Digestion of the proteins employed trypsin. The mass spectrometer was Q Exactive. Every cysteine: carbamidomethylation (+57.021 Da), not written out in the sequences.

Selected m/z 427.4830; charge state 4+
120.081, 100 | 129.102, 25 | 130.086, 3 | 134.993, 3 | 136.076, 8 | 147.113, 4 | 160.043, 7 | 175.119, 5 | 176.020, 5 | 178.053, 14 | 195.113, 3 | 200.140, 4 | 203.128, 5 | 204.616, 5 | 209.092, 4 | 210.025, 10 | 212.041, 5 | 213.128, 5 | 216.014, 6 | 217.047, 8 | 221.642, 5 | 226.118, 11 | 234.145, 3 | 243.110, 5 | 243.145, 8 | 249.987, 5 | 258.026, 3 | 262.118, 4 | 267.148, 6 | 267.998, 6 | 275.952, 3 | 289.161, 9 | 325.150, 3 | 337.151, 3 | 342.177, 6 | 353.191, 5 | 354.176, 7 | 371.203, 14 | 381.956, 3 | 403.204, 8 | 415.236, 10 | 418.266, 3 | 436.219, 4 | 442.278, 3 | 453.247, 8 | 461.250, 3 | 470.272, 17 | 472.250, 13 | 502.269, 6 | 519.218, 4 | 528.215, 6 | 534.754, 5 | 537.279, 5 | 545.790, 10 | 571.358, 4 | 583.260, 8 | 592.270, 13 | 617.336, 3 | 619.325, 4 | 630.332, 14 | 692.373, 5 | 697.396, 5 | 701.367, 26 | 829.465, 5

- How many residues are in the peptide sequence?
  A total of 14 residues.

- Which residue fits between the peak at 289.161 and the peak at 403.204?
  The spacing comes out at 114.043. That corresponds to asparagine (N), residue mass 114.043.

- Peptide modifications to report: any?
  No modification to report.

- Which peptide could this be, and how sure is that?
  KNQVFFNKAQVNNR
Confidence in the match: 99%

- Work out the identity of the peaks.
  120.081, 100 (immonium F) | 129.102, 25 (unknown) | 130.086, 3 (unknown) | 134.993, 3 (unknown) | 136.076, 8 (unknown) | 147.113, 4 (unknown) | 160.043, 7 (unknown) | 175.119, 5 (y1) | 176.020, 5 (unknown) | 178.053, 14 (unknown) | 195.113, 3 (unknown) | 200.140, 4 (internal KA) | 203.128, 5 (unknown) | 204.616, 5 (unknown) | 209.092, 4 (unknown) | 210.025, 10 (unknown) | 212.041, 5 (unknown) | 213.128, 5 (unknown) | 216.014, 6 (unknown) | 217.047, 8 (unknown) | 221.642, 5 (unknown) | 226.118, 11 (b2-NH3) | 234.145, 3 (unknown) | 243.110, 5 (internal NQ) | 243.145, 8 (b2) | 249.987, 5 (unknown) | 258.026, 3 (unknown) | 262.118, 4 (internal FN) | 267.148, 6 (unknown) | 267.998, 6 (unknown) | 275.952, 3 (unknown) | 289.161, 9 (y2) | 325.150, 3 (unknown) | 337.151, 3 (unknown) | 342.177, 6 (internal NQV) | 353.191, 5 (b3-H2O) | 354.176, 7 (b3-NH3) | 371.203, 14 (b3) | 381.956, 3 (unknown) | 403.204, 8 (y3) | 415.236, 10 (y7++) | 418.266, 3 (unknown) | 436.219, 4 (unknown) | 442.278, 3 (a4) | 453.247, 8 (b4-NH3) | 461.250, 3 (internal FNKA) | 470.272, 17 (b4) | 472.250, 13 (unknown) | 502.269, 6 (y4) | 519.218, 4 (unknown) | 528.215, 6 (unknown) | 534.754, 5 (unknown) | 537.279, 5 (y9-NH3++) | 545.790, 10 (y9++) | 571.358, 4 (unknown) | 583.260, 8 (unknown) | 592.270, 13 (unknown) | 617.336, 3 (b5) | 619.325, 4 (y10++) | 630.332, 14 (y5) | 692.373, 5 (unknown) | 697.396, 5 (unknown) | 701.367, 26 (y6) | 829.465, 5 (y7)

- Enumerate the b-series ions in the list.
  b2, b3, b4 and b5.

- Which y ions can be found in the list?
  y1, y2, y3, y4, y5, y6, y7, y9 and y10.

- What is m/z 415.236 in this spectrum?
  The signal at m/z 415.236 corresponds to y7++, namely the last 7 residues (KAQVNNR), charge 2+.